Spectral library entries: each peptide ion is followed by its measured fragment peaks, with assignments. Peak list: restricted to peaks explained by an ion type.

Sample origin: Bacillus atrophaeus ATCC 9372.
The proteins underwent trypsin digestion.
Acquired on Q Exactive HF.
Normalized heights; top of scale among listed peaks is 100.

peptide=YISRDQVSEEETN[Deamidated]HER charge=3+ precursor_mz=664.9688
175.1193; 33 (y1),
249.1591; 69 (a2),
441.2195; 100 (y3),
556.2419; 50 (y4),
657.2946; 65 (y5),
763.3691; 47 (b6),
786.3315; 24 (y6),
834.4457; 25 (a7),
858.8639; 55 (y14++),
862.4462; 31 (b7),
915.3792; 50 (y7),
949.4700; 22 (b8),
1131.4465; 21 (y9)
Confidence in the match: 99%

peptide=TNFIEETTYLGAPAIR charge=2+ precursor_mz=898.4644
136.0753; 14 (immonium Y),
169.0967; 5 (internal-AP),
175.1184; 24 (y1),
215.1383; 5 (internal-IE-CO),
216.0972; 91 (b2),
233.1640; 15 (internal-FI-CO),
243.1329; 5 (internal-IE),
259.0913; 6 (internal-EE),
261.1592; 7 (internal-FI),
282.1808; 4 (internal-PAI),
335.1706; 4 (a3),
363.1646; 75 (b3),
372.1748; 5 (internal-IEE),
390.2013; 6 (internal-FIE),
439.2657; 13 (y4-NH3),
456.2914; 60 (y4),
459.2253; 5 (b4-NH3),
476.2513; 12 (b4),
527.3300; 22 (y5),
584.3505; 86 (y6),
587.2805; 4 (b5-H2O),
588.2619; 5 (b5-NH3),
605.2892; 6 (b5),
697.4331; 56 (y7),
717.3114; 4 (b6-NH3),
734.3314; 6 (b6),
860.4960; 47 (y8),
889.4516; 9 (p-H2O++),
961.5406; 51 (y9),
1062.5914; 62 (y10),
1191.6324; 55 (y11),
1302.6605; 14 (y12-H2O),
1320.6777; 100 (y12),
1433.7614; 32 (y13),
1580.8182; 7 (y14)
Confidence in the match: 99%